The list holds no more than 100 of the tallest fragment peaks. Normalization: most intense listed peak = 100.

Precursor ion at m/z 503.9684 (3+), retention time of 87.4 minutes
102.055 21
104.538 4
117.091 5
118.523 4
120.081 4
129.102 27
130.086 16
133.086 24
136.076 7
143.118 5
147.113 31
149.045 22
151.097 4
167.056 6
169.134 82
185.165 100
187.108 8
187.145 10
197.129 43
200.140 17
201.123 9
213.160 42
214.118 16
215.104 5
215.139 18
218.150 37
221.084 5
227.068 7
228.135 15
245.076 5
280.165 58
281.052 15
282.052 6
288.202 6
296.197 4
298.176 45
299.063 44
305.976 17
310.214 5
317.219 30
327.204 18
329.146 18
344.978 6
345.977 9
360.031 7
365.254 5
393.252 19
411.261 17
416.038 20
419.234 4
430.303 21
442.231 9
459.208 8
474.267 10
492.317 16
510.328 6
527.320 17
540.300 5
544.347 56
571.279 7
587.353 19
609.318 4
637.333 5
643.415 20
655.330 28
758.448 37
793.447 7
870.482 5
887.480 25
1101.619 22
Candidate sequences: {"VLPVTLEDVNLVAK": "high, 99%"}
Mods: none | Molecular formula: C69H120N16O21 | Error: +1.3 ppm | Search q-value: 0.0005 | Precursor neutral mass: 1508.883 Da | Order not shown by the fragments: V1-L2
Interpreted peaks: y1 147.113 | y2 218.150 | y3 317.219 | y4 430.303 | y5 544.347 | y6 643.415 | y7 758.448 | y8 887.480 | y10 1101.619 | b2 213.160 | b3 310.214 | b5 510.328 | y1-H2O 129.102 | y1-NH3 130.086 | y2-H2O 200.140 | y2-NH3 201.123 | y5-NH3 527.320 | b5-H2O 492.317 | a2 185.165 | int PVT-H2O 280.165 | int PVT 298.176 | int VNL 327.204 | int DVN 329.146 | int LPVT 411.261 | int DVNL 442.231 | int TLED 459.208 | int PVTLE 540.300 | int PVTLED 655.330 | immonium E 102.055

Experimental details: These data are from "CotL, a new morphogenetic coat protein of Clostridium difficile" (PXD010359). In terms of species, the sample is from Clostridioides difficile 630. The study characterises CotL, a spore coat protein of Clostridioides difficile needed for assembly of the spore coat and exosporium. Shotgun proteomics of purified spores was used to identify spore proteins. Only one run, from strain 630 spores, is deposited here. Recorded for this sample: strain: 630; material: spores; extract: total spore proteins, urea 8 M. The digestion used trypsin. Recorded with HCD fragmentation (instrument: Q Exactive HF).